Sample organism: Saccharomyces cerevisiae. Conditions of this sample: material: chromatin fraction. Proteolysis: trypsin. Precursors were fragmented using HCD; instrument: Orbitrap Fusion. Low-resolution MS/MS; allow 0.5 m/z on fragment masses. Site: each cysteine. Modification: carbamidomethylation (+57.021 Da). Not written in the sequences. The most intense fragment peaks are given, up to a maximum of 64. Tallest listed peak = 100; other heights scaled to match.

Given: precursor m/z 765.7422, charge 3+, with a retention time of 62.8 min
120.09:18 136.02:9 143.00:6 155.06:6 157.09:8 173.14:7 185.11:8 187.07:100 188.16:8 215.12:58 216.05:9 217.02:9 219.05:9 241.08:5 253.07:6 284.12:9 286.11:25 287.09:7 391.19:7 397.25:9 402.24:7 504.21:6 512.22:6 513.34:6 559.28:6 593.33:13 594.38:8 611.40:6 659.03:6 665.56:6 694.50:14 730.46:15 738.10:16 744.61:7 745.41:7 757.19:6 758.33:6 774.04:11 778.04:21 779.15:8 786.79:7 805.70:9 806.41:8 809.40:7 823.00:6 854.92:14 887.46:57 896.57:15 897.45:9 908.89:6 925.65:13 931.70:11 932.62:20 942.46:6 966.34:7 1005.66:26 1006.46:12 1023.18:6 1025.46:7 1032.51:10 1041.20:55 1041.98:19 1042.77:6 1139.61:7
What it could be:
1. TLAFAFVGHVLNTDDTPVIEK[Label:13C(6)15N(2)], probability 99%
Mods: a heavy SILAC label on K21 | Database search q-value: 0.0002 | Species: Saccharomyces cerevisiae | Precursor neutral mass: 2294.205 Da | Order not shown by the fragments: T1-L2, F4-A5, V7-L11, T13-D14, D15-T16, P17-V18
Marked peaks: Imm-F at 120.09, y(1) at 155.06, a(2) at 187.07, b(2) at 215.12, y(2) at 284.12, b(3) at 286.11, y(3) at 397.25, b(5) at 504.21, y(5) at 593.33, y(6) or y(19)(3+) at 694.50, y(7) at 809.40, y(15)(2+) at 823.00, y(16)-H2O(2+) at 887.46, y(16)(2+) at 896.57, y(18)(2+) at 1005.66, y(9) at 1025.46, y(19)-NH3(2+) or y(19)-H2O(2+) at 1032.51, y(19)(2+) at 1041.20, y(10) at 1139.61